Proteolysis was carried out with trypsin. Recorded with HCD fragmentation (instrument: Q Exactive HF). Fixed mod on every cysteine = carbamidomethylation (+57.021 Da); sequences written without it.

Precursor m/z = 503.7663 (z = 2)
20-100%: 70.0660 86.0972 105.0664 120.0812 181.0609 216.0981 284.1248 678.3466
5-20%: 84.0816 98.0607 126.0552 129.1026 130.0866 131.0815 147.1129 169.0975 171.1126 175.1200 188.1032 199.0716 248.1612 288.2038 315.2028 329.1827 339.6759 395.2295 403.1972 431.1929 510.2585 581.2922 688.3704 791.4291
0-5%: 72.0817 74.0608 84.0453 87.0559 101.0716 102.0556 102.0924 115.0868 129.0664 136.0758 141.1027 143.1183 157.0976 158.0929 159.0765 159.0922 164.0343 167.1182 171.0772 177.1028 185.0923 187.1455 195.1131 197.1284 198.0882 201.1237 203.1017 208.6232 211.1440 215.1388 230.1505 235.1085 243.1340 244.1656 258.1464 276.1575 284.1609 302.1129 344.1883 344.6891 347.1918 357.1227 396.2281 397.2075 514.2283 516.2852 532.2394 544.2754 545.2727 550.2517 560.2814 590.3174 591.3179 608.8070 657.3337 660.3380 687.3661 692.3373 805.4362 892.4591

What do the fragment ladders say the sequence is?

Precursor (2+) at m/z 503.7663: neutral mass 1005.518 Da.

y ions in order from the C-terminus, measured from water plus a proton (19.018):
y1 147.1129: +128.0951 = K
y2 248.1612: +101.0483 = T
y3 395.2295: +147.0683 = F
y4 510.2585: +115.0290 = D
y5 581.2922: +71.0337 = A
y6 678.3466: +97.0544 = P
y7 791.4291: +113.0825 = L/I
Last y ion to MH+: 215.10 = a mass that would fit N + T, or Q + S

Series: b; read from: N-terminus; start: a proton (1.007):
b2 216.0981: +215.0908 = a mass that would fit N + T, or Q + S
b3 329.1827: +113.0846 = L/I

These singly charged ions give only part of the sequence: [215.0908]LPADFTK. L stands for leucine or isoleucine, which have the same mass.

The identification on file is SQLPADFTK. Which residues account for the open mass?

SQ weighs 215.091, for the gap of 215.0908.
Calculated mass 1005.513 Da; observed 1005.518 Da.

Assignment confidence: almost certain, 99%
Peak assignments: 70.07 (imm(P)); 74.06 (imm(T)); 84.05 (imm(Q-NH3)); 84.08 (imm(K-NH3)); 86.10 (imm(L/I)); 101.07 (imm(Q)); 120.08 (imm(F)); 129.10 (y1-H2O); 130.09 (y1-NH3); 141.10 (internal PA-CO); 147.11 (y1); 169.10 (internal PA); 188.10 (a2); 198.09 (b2-H2O); 199.07 (b2-NH3); 211.14 (internal LP); 216.10 (b2); 230.15 (y2-H2O); 248.16 (y2); 284.12 (internal PAD); 329.18 (b3); 339.68 (y6++); 395.23 (y3); 397.21 (internal LPAD); 431.19 (internal PADF); 510.26 (y4); 532.24 (internal PADFT); 581.29 (y5); 660.34 (y6-H2O); 678.35 (y6); 791.43 (y7)